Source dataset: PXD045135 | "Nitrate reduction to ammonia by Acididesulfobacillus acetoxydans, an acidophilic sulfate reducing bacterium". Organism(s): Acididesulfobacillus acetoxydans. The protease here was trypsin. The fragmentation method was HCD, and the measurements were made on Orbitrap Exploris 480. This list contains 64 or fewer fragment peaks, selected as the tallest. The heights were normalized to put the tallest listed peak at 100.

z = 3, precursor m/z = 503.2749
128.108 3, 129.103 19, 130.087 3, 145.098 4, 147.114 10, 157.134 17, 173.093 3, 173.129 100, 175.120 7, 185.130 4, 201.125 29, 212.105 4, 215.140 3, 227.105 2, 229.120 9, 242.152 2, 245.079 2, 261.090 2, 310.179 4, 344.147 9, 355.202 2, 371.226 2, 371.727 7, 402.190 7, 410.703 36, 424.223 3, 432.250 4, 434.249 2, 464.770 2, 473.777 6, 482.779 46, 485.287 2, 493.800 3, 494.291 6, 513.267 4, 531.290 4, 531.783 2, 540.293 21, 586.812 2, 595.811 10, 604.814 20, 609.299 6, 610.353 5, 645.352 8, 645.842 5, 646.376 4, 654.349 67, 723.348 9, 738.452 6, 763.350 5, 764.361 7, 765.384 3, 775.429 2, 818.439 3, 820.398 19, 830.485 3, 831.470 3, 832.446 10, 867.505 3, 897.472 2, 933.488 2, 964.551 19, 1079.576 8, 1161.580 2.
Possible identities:
1. SIVEDPEKAKTYK, probability 99%
Calculated monoisotopic mass: 1506.7930 Da
Mass error: +6.6 ppm
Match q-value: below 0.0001
Protein: nitrate reductase (quinone) (DEACI_1355, A0A8S0WF62)
Protein positions: 141-153
Order not fixed by the main ion series: S1-I2, A9-T11
Fragment ions: 147.114 [y(1)], 310.179 [y(2)], 610.353 [y(5)], 738.452 [y(6)], 867.505 [y(7)], 434.249 [y(7)²⁺], 964.551 [y(8)], 482.779 [y(8)²⁺], 1079.576 [y(9)], 540.293 [y(9)²⁺], 604.814 [y(10)²⁺], 654.349 [y(11)²⁺], 201.125 [b(2)], 129.103 [y(1)-H2O], 130.087 [y(1)-NH3], 473.777 [y(8)-H2O²⁺], 531.290 [y(9)-H2O²⁺], 531.783 [y(9)-NH3²⁺], 595.811 [y(10)-H2O²⁺], 645.842 [y(11)-NH3²⁺], 173.129 [a(2)], 227.105 [int(PE)], 229.120 [int(VE)], 245.079 [int(ED)], 344.147 [int(VED)], 355.202 [int(PEK)]